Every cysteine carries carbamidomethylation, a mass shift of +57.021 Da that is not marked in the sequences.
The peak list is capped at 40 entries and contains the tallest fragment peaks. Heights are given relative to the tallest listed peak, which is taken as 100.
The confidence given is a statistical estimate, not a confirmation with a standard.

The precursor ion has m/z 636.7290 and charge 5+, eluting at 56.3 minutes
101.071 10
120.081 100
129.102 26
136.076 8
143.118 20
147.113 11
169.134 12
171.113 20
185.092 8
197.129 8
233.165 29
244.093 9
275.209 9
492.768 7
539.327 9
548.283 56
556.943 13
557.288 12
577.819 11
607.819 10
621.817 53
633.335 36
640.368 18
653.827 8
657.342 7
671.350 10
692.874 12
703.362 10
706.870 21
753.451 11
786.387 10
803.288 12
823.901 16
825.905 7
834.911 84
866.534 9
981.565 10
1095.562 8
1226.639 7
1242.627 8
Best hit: VAPVKVHQYDQFVPSEENMDLLTTYKK [almost certain, 99%]
Monoisotopic mass: 3178.6009 Da; Backbone bonds with an ion: 12 of 26; Protein: Stabilizer of axonemal microtubules 1 (SAXO1, Q8IYX7); Taxon: Homo sapiens; Measured neutral mass: 3178.609 Da; Residues the ladder does not order: V1-A2, P3-Q11, S15-E17, N18-M19, T23-Y25
Peak annotations:
| m/z | ion |
|---|---|
| 101.07 | immonium Q |
| 120.08 | immonium F |
| 129.10 | y1-H2O |
| 136.08 | immonium Y |
| 143.12 | a2 |
| 147.11 | y1 |
| 169.13 | int. PV-CO |
| 171.11 | b2 |
| 185.09 | int. PS |
| 197.13 | int. PV |
| 244.09 | int. DQ |
| 275.21 | y2 |
| 556.94 | y14 3+ |
| 633.34 | b11 2+ |
| 640.37 | y5 |
| 706.87 | b12 2+ |
| 753.45 | y6 |
| 786.39 | y13 2+ |
| 825.91 | y14-H2O 2+ |
| 834.91 | y14 2+ |
| 866.53 | y7 |
| 981.57 | y8 |
| 1226.64 | y10 |

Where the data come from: The sample comes from Homo sapiens. Conditions of this sample: material: ejaculated spermatozoa. Digestion enzyme: trypsin. How were the ions fragmented? By HCD.